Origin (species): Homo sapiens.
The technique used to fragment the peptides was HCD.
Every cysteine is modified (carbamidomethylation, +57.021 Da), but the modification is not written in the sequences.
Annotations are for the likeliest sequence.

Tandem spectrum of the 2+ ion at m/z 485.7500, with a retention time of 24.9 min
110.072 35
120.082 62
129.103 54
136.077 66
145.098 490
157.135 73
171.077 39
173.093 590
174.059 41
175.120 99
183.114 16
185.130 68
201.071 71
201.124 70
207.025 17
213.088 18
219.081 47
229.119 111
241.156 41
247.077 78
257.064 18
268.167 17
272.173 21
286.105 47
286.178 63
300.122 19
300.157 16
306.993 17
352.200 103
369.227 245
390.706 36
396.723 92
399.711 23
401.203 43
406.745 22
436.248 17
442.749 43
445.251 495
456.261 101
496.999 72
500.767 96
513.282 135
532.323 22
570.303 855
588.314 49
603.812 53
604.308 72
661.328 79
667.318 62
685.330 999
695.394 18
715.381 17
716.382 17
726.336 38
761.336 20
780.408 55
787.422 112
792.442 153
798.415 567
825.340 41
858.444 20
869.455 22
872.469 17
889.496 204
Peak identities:
  175.120 y1
  272.173 y2
  369.227 y3
  456.261 y4
  513.282 y5
  570.303 y6
  685.330 y7
  798.415 y8
  399.711 y8^2
  869.455 y9
  173.093 b2
  286.178 b3
  401.203 b4
  352.200 y3-17
  667.318 y7-18
  780.408 y8-18
  390.706 y8-18^2
  268.167 b3-18
  145.098 a2
  157.135 internal AL-28
  185.130 internal AL
  201.124 internal LD-28
  229.119 internal LD
  300.157 internal ALD
Best match: TALDGGSPPR, 90%
PTMs: none | Elemental formula: C40H67N13O15 | Explained intensity: 66% | Backbone bonds with an ion: 9 of 9